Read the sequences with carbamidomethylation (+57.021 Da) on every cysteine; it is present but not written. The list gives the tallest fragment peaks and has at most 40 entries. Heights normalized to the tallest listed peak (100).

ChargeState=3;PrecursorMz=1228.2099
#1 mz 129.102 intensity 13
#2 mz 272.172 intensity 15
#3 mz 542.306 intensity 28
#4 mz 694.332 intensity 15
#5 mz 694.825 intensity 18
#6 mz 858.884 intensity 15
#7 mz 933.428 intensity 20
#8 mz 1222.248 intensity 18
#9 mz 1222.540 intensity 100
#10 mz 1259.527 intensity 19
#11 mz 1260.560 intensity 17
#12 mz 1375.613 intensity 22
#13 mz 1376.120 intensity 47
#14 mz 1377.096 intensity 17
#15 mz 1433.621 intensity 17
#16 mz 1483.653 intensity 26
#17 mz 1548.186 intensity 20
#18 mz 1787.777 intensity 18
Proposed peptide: ASAETEKTDGAETSTSNSQAAEEKEEQSEDAGAAPR, probability 60%
Precursor neutral mass: 3681.608 Da
Fragment ions: 1222.540: precursor-NH3+++, 1376.120: y27++ iso1, 542.306: y6+, 1483.653: y29++, 1375.613: y27++, 933.428: b9+, 1259.527: y12+, 1787.777: y17+, 272.172: y2+, 694.332: y13++, 858.884: y16++

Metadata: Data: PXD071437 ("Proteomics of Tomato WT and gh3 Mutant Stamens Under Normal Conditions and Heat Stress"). Material from Solanum lycopersicum was analysed. Recorded for this sample: strain: Micro-Tom; material: stamens from 10 mm floral buds. Digested with trypsin. The experiment used Q Exactive as its mass spectrometer.